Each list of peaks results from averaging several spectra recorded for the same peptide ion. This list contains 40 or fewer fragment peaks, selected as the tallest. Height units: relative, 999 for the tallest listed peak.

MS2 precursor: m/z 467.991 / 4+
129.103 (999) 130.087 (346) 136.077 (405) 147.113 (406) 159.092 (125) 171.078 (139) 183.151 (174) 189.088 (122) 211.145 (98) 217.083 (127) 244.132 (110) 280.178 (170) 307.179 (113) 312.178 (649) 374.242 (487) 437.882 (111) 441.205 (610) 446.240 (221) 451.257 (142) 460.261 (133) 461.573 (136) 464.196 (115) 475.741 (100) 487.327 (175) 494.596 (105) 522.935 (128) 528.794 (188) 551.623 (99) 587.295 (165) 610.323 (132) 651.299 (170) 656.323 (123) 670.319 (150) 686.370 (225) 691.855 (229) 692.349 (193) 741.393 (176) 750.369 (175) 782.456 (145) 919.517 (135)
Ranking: {"TDK(carb)VYYHHTGHIGGIK": "uncertain", "(carb)-TDKVYYHHTGHIGGIK": "outside chance"}
Positional isomers that this scan does not fully resolve.
Protein: Large ribosomal subunit protein uL13 (rplM, P0AA10)
Protein positions: 70-85
Identified fragments (best match):
y(1) 147.113
y(4) 374.242
y(5) 487.327
y(8) 782.456
y(9) 919.517
y(9)++ 460.261
y(9)+++ 307.179
y(10)++ 528.794
y(11)++ 610.323
y(12)++ 691.855
y(12)+++ 461.573
y(13)++ 741.393
y(13)+++ 494.596
b(2) 217.083
b(4)++ 244.132
y(1)-H2O 129.103
y(1)-NH3 130.087
y(9)-H2O++ 451.257
a(2) 189.088
YYH internal 464.196
imm Y 136.077
y(12)++ isotope 692.349

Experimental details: Origin (species): Escherichia coli. MS2 fragmentation method: HCD.